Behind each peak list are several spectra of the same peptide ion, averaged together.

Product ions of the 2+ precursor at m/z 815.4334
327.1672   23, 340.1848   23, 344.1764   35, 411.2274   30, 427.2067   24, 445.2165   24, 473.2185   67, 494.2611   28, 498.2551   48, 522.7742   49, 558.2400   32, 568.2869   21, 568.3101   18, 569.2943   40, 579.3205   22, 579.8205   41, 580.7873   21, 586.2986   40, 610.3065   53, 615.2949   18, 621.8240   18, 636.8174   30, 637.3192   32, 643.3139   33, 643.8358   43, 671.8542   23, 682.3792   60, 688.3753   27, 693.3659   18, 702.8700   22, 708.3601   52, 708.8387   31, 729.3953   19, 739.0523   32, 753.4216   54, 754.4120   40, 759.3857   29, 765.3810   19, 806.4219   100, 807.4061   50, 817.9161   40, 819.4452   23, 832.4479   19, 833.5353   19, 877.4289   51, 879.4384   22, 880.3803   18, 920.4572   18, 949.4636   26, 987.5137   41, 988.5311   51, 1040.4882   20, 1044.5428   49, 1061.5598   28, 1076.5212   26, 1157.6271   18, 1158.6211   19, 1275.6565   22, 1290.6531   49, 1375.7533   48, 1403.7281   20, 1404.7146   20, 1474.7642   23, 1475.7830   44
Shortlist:
1. LTEELGPHALASALAH (confident, 99%)
Interpreted peaks: 340.18 [y3 +LAH], 411.23 [y4 +A], 498.26 [y5 +S], 569.29 [y6 +A], 682.38 [y7 +L], 753.42 [y8 +A], 987.51 [y10 +PH], 494.26 [y10++], 1044.54 [y11 +G], 522.77 [y11++], 1157.63 [y12 +L], 579.32 [y12++], 643.84 [y13++ +E], 708.36 [y14++ +E], 344.18 [b3 +LTE], 473.22 [b4 +E], 586.30 [b5 +L], 643.31 [b6 +G], 877.43 [b8 +PH], 1061.56 [b10 +AL], 610.31 [b12++ +AS], 1290.65 [b13 +A], 1403.73 [b14 +L], 1474.76 [b15 +A], 568.29 [b5-H2O], 636.82 [b13-H2O++], 693.37 [b14-H2O++], 445.22 [a4], 1375.75 [a14], 806.42 [precursor-H2O++], 637.32 [b13-H2O++ M+1], 754.41 [y8 M+1], 988.53 [y10 M+1], 1158.62 [y12 M+1], 1404.71 [b14 M+1]

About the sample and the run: This sample is of Zea mays origin. The data were collected using CID fragmentation.